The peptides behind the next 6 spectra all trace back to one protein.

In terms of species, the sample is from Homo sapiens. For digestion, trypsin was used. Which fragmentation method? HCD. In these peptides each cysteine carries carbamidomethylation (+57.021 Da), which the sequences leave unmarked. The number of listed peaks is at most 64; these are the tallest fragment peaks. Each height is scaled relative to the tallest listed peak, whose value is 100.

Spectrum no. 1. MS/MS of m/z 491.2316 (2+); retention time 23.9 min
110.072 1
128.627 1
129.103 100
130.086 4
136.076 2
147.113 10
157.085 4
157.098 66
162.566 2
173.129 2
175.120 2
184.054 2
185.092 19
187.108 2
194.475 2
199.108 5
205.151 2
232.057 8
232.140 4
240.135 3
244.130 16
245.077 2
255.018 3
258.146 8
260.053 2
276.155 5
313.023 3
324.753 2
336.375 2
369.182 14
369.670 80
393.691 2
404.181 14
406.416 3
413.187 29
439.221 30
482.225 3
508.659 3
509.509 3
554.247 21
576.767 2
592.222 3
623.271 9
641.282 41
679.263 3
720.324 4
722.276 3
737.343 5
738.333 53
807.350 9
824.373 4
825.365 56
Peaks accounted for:
a2: 129.103
y6^2+: 369.670
b2: 157.098
y7: 825.365
y6: 738.333
y5: 641.282
y3: 439.221
y7^2+: 413.187
y4: 554.247
internal-SP: 185.092
b3: 244.130
y7-H2O^2+: 404.181
y1: 147.113
y7-H2O: 807.350
y5-H2O: 623.271
y2-H2O: 258.146
y2: 276.155
y6-H2O: 720.324
y1-NH3: 130.086
p-H2O^2+: 482.225
internal-VS: 187.108
Imm-Y: 136.076
Best hit: GVSPSN(deam)YEK (confident)

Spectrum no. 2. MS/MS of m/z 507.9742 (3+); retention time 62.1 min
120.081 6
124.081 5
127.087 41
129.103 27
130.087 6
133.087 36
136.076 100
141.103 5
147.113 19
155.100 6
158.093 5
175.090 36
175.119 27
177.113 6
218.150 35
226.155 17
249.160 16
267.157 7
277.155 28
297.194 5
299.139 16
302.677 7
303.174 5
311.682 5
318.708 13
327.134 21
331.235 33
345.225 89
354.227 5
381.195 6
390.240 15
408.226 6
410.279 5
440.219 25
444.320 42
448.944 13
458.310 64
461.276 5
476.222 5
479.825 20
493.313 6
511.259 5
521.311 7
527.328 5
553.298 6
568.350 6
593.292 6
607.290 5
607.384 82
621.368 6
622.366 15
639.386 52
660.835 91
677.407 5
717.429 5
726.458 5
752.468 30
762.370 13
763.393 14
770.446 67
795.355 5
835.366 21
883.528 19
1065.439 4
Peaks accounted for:
Imm-Y: 136.076
y5: 607.384
y6: 770.446
b6: 639.386
y4: 444.320
y2: 218.150
y3: 331.235
b7: 752.468
internal-LY: 277.155
y1-H2O: 129.103
internal-LYY: 440.219
internal-YY: 327.134
y1: 147.113
y7: 883.528
internal-PK: 226.155
internal-YY-CO: 299.139
internal-LY-CO: 249.160
internal-YLL: 390.240
b5-H2O: 493.313
y1-NH3: 130.087
internal-PKLTQ: 568.350
b6-H2O: 621.368
b6-NH3^2+: 311.682
b3: 297.194
b4: 410.279
a2: 141.103
y11^2+: 677.407
internal-YLLA: 461.276
y12-NH3^2+: 717.429
Best hit: APKLTQLYYLLAK (confident)

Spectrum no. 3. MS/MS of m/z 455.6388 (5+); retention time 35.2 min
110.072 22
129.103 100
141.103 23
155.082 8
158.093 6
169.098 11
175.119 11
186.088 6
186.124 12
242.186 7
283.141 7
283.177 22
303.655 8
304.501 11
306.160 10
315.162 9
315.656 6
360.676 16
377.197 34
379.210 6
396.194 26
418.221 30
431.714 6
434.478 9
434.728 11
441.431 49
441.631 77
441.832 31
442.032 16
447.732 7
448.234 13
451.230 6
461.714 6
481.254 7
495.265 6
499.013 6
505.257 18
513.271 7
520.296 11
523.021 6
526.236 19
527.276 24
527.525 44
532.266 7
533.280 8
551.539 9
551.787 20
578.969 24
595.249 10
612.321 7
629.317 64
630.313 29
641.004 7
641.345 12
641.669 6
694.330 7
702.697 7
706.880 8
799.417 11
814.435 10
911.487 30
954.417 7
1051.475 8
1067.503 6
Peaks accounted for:
y21^5+ M+1: 441.631
y5: 629.317
y21^5+: 441.431
y21^5+ M+2: 441.832
y3: 418.221
y8: 911.487
b9^2+: 396.194
y15^3+: 578.969
a2: 141.103
Imm-H: 110.072
internal-KPG: 283.177
y21^5+ M+3: 442.032
y14^2+: 799.417
y1: 175.119
b2: 169.098
y9^2+: 520.296
y8^3+: 304.501
y7: 814.435
y5^2+: 315.162
y12^2+: 706.880
y14^3+: 533.280
b4: 283.141
y17^3+: 641.004
y4: 532.266
y20^3+: 702.697
y8-NH3^2+: 447.732
internal-GGA: 186.088
y6^2+: 379.210
b10^2+: 431.714
y13^3+: 495.265
y1-NH3: 158.093
Best hit: APGGASVHNAMQ(deam)LKPGKPNGWR (confident)

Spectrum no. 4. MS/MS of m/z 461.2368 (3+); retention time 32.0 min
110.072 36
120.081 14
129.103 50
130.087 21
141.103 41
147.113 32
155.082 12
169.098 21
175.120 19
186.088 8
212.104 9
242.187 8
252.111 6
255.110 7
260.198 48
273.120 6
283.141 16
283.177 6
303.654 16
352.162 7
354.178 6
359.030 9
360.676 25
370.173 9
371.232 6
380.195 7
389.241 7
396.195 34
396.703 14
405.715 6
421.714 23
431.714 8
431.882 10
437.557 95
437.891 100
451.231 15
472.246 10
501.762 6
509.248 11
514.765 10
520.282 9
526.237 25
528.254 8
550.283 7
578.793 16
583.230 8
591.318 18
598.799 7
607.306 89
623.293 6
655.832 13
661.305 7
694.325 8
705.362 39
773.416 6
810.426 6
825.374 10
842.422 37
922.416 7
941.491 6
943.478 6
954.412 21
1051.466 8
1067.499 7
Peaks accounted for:
y13^3+ M+1: 437.891
y13^3+: 437.557
y12^2+: 607.306
y1-H2O: 129.103
y2: 260.198
a2: 141.103
y6: 705.362
y7: 842.422
Imm-H: 110.072
b9^2+: 396.195
y1: 147.113
y7^2+: 421.714
b2: 169.098
y1-NH3: 130.087
y5: 591.318
y11^2+: 578.793
b4: 283.141
y13^2+: 655.832
internal-PG: 155.082
y9^2+: 514.765
internal-PGGAS: 370.173
internal-PGG: 212.104
y4: 520.282
y2-H2O: 242.187
internal-NA: 186.088
b10^2+: 431.714
y3: 389.241
y10^2+: 550.283
internal-HN: 252.111
y8: 941.491
y3-H2O: 371.232
b5: 354.178
internal-GGAS: 273.120
Best hit: APGGASVHNAMQ(deam)LK (confident)

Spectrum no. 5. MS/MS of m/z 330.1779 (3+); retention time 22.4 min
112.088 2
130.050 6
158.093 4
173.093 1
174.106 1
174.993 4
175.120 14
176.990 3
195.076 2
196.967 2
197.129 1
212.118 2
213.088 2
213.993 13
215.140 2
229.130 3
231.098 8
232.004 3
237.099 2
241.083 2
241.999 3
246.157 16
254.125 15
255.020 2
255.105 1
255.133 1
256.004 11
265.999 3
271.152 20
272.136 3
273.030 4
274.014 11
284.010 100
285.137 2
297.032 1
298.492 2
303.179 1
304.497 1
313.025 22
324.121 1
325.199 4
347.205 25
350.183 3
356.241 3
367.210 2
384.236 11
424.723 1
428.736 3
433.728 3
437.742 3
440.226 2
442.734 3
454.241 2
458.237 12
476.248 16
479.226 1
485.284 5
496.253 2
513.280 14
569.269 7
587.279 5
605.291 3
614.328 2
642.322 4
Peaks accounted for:
y3: 347.205
b2: 271.152
y2: 246.157
y4: 476.248
b2-NH3: 254.125
y1: 175.120
b4: 513.280
y4-H2O: 458.237
b3: 384.236
internal-ET: 231.098
a4: 485.284
y5-H2O: 587.279
b5: 642.322
y1-NH3: 158.093
a3: 356.241
y2-NH3: 229.130
y7^2+: 437.742
y7-H2O^2+: 428.736
y5: 605.291
b4-NH3: 496.253
internal-ET-H2O: 213.088
b3-NH3: 367.210
a5: 614.328
Imm-R-NH3: 112.088
y3^2+: 174.106
internal-TA: 173.093
Best hit: NRLEETAR (confident)

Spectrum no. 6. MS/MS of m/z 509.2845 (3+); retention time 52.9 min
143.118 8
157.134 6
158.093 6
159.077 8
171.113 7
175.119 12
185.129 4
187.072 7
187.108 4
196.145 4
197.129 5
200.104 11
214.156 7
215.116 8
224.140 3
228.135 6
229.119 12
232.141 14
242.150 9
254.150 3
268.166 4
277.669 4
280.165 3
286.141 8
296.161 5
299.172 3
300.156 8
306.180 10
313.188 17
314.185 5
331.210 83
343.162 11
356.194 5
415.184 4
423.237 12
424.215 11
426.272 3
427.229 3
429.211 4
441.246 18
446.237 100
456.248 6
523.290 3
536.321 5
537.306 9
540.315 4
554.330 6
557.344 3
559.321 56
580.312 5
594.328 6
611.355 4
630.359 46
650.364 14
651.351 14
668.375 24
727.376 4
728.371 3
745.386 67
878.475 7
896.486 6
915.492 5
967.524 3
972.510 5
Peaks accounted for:
y4: 446.237
y3: 331.210
y7: 745.386
y5: 559.321
y6: 630.359
b7: 668.375
b4: 441.246
b3: 313.188
b7-NH3: 651.351
y2: 232.141
b7-H2O: 650.364
b4-H2O: 423.237
y1: 175.119
internal-LD: 229.119
internal-GGLD: 343.162
internal-AQ: 200.104
b5-NH3: 537.306
b2: 242.150
y2-NH3: 215.116
internal-DA-CO: 159.077
internal-LG-CO: 143.118
internal-LDA: 300.156
internal-GLD: 286.141
a2: 214.156
internal-DA: 187.072
b9-H2O: 878.475
internal-LG: 171.113
b6-NH3: 594.328
internal-LGG: 228.135
internal-LA-CO: 157.134
b9: 896.486
y1-NH3: 158.093
b5: 554.330
y3-NH3: 314.185
b3-NH3: 296.161
internal-QLGG: 356.194
y10: 972.510
b5-H2O: 536.321
y9: 915.492
y7-H2O: 727.376
internal-LA: 185.129
y4-NH3: 429.211
b6: 611.355
internal-DALD: 415.184
b10: 967.524
b2-H2O: 224.140
internal-QLG: 299.172
y5^2+: 280.165
internal-LAQL: 426.272
Best hit: QLAQLGGLDALDVGR (confident)

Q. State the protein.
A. ADP-ribosylhydrolase ARH1 (ADPRH, P54922).

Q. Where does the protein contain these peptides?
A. QLAQLGGLDALDVGR (36-50), APKLTQLYYLLAK (73-85), APGGASVHNAMQLK (98-111), APGGASVHNAMQLKPGKPNGWR (98-119), GVSPSNYEK (322-330), NRLEETAR (335-342).

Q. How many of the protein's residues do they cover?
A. Residue count: 67 covered of 357 total (19%).